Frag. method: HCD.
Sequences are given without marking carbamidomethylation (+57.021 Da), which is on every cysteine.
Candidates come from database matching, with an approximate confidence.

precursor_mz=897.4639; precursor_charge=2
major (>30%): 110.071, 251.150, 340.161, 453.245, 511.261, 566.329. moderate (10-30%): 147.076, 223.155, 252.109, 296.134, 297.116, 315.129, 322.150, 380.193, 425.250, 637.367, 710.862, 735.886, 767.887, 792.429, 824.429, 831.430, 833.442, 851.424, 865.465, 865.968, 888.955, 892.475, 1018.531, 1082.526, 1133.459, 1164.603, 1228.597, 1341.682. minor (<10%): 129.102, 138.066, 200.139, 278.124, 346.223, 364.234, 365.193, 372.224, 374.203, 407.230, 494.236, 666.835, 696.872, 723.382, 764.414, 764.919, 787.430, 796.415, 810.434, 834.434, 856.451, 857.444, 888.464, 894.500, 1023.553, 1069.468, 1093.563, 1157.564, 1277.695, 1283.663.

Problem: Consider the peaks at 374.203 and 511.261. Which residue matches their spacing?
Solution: The two peaks differ by 137.058; this matches histidine (H), residue mass 137.059.

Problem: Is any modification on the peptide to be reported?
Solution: Yes, the peptide has oxidation on M10.

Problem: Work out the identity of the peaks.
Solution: y1 at 147.076, y3 at 374.203, y4 at 511.261, y9 at 1157.564, y10 at 1228.597, y11 at 1341.682, y13(2+) at 796.415, b3 at 340.161, b4 at 453.245, b5 at 566.329, b6 at 637.367, b8 at 894.500, b9 at 1023.553, b11 at 1283.663, b12(2+) at 710.862, b13(2+) at 767.887, b14(2+) at 824.429, y4-NH3 at 494.236, y9-CH4SO at 1093.563, y10-CH4SO at 1164.603, y13-CH4SO(2+) at 764.414, b3-H2O at 322.150, a4 at 425.250, prec-CH4SO(2+) at 865.465, prec-H2O(2+) at 888.464, prec-NH3(2+) at 888.955, AK internal at 200.139, HL-CO internal at 223.155, HL internal at 251.150, HN internal at 252.109, HLI internal at 364.234, IHN internal at 365.193, imm(H) at 110.071, y13-CH4SO(2+) 13C at 764.919, prec-CH4SO(2+) 13C at 865.968

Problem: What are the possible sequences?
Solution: TTHLIAKEEM[+15.9949]IHNLQ
How sure: very high, 99%
Could also be: n/a

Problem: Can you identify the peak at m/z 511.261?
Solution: Ion y4 is the peak at m/z 511.261: the last 4 residues (HNLQ), charge 1+.